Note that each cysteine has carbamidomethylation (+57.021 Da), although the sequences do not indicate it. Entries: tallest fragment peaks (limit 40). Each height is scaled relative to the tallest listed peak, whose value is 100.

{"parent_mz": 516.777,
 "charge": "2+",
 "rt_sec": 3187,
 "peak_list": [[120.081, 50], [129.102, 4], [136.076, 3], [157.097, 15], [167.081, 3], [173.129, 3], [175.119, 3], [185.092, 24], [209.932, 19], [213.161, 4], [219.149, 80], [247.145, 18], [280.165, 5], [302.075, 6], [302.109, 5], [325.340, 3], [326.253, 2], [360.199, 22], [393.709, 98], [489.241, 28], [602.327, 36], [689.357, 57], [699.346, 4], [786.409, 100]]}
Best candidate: FVPSIEGQR, 99%
PTMs: none; Bond coverage: 6 of 8; Species: Liquorilactobacillus hordei
Explained peaks: 120.081 (F immonium), 157.097 (int PS-CO), 167.081 (int PS-H2O), 175.119 (y1), 185.092 (int PS), 219.149 (a2), 247.145 (b2), 360.199 (y3), 393.709 (y7(2+)), 489.241 (y4), 602.327 (y5), 689.357 (y6), 786.409 (y7)

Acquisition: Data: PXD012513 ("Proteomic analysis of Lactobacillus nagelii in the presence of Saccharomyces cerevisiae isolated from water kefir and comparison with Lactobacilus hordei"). Experimental condition: organism: Liquorilactobacillus hordei; strain: TMW 1.1822; material: whole culture cells; treatment: none (single culture); time: 10 hour; medium: water kefir medium. Proteolytic enzyme: trypsin. Acquired on Q Exactive HF with HCD.